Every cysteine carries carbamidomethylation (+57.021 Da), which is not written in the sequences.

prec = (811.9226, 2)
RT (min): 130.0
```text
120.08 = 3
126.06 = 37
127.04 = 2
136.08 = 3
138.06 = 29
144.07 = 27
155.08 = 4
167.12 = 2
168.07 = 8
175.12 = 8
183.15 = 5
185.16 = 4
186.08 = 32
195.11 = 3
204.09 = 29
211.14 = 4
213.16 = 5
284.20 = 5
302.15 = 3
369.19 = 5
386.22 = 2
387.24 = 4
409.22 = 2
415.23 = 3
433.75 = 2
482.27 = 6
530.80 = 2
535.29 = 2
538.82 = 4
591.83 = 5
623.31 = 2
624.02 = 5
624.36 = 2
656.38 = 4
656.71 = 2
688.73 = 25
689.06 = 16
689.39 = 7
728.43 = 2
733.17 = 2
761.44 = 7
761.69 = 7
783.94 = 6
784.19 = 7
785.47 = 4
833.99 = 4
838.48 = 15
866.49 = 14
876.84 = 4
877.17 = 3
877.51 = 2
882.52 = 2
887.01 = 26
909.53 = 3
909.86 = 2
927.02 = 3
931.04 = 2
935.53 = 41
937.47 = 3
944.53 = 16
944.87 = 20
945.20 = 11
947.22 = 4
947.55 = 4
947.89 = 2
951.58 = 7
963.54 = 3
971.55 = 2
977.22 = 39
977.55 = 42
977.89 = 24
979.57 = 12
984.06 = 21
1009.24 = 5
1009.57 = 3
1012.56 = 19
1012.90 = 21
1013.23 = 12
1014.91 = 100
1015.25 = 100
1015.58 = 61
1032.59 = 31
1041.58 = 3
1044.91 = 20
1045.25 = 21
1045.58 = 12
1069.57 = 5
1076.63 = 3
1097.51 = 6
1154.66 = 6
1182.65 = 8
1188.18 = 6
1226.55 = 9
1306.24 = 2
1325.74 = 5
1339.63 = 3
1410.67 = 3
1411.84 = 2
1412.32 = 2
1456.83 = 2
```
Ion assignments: 175.12 (y1 +R), 409.22 (y3 +YA), 623.31 (y5 +VD), 937.47 (y8 +SNI), 1097.51 (y9 +C), 1226.55 (y10 +E), 1339.63 (y11 +I), 1410.67 (y12 +A), 213.16 (b2 +VL), 284.20 (b3 +A), 185.16 (a2), 136.08 (Imm-Y)
Best match: VLAIECSNIVDYAR, probability 90%
Mass error: +10.6 ppm
Matched intensity: 5%
Observed mass: 1621.831 Da
Order taken from the database: V1-L2, S7-I9, V10-D11, Y12-A13

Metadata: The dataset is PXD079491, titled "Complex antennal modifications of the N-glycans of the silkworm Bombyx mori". The sample was taken from Bombyx mori. Conditions of this sample: extract: HILIC glycopeptide enrichment, trypsin in-solution digest. The protein sample was treated with trypsin for digestion. Tandem mass spectra were obtained on Q Exactive HF by means of HCD fragmentation.